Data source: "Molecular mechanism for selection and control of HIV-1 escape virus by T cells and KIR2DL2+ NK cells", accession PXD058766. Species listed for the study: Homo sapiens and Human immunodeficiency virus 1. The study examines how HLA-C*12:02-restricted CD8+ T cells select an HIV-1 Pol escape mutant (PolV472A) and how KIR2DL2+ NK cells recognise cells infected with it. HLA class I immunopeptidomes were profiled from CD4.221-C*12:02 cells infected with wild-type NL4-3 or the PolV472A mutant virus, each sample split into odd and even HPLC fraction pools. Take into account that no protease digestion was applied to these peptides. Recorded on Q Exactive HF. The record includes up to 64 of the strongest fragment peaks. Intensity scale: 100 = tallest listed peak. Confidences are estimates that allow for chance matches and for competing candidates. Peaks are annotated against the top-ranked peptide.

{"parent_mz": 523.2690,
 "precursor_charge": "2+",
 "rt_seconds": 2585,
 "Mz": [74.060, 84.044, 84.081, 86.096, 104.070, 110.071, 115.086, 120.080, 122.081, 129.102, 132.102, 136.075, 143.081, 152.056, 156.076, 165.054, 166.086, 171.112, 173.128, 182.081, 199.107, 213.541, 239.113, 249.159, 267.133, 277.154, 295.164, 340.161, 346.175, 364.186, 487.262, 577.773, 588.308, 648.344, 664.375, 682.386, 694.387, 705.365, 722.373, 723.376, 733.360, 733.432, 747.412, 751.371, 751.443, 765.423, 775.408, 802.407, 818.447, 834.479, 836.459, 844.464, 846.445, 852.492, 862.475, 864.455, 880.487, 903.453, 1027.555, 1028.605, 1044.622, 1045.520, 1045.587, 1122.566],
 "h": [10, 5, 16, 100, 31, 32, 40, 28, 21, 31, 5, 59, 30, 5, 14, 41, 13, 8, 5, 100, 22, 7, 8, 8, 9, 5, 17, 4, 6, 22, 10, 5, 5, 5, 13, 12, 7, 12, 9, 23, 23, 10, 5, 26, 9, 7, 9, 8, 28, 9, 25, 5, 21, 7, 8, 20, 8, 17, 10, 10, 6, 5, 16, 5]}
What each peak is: y1 (182.081); y2 (295.164); y6 (802.407); y7 (903.453); b2 (143.081); b5 (487.262); b6 (588.308); b7 (751.371); b8 (864.455); y2-H2O (277.154); b7-H2O (733.360); b8-H2O (846.445); a2 (115.086); a7 (723.376); a8 (836.459); imm T (74.060); imm L/I (86.096); imm Y (136.075)
Top candidate: AATSRTYLY
Chance of being right: 99%
Elemental formula: C47H72N12O15
Calculated mass: 1044.5240 Da
Precursor error: -0.5 ppm
Matched intensity: 49%
Bonds covered: 6 of 8
Taxon: Homo sapiens
Observed mass: 1044.523 Da
Residues whose order the peaks leave open: S4-R5